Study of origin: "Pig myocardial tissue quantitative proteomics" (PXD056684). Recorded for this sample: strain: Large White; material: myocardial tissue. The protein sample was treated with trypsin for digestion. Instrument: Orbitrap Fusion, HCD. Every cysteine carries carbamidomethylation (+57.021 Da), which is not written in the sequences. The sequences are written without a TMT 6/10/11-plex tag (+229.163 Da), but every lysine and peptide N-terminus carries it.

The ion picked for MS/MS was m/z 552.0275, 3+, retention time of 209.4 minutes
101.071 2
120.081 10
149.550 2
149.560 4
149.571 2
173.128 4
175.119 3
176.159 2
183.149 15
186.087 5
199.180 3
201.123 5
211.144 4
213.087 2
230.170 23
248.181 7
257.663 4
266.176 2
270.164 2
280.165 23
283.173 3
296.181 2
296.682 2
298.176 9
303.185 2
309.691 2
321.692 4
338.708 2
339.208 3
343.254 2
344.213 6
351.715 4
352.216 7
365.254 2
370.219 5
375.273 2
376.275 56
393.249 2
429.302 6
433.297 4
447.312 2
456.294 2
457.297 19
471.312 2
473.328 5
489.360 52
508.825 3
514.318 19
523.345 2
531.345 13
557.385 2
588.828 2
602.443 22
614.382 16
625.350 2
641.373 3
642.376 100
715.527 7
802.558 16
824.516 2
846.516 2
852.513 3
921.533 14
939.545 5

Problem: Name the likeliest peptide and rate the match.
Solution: GGIGQPLSLLLK (0.99)

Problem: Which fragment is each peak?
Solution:
- 101.071: imm Q
- 173.128: internal-LS-CO
- 183.149: internal-PL-CO
- 186.087: internal-GQ
- 201.123: internal-LS
- 211.144: internal-PL
- 230.170: cleaved tag
- 280.165: internal-PLS-H2O
- 298.176: internal-PLS
- 344.213: b2
- 376.275: y1
- 429.302: a3
- 457.297: b3
- 489.360: y2
- 514.318: b4
- 602.443: y3
- 614.382: a5
- 625.350: b5-NH3
- 642.376: b5
- 715.527: y4
- 802.558: y5
- 824.516: a7
- 852.513: b7
- 921.533: b8-H2O
- 939.545: b8

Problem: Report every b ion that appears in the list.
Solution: b2, b3, b4, b5, b7 and b8.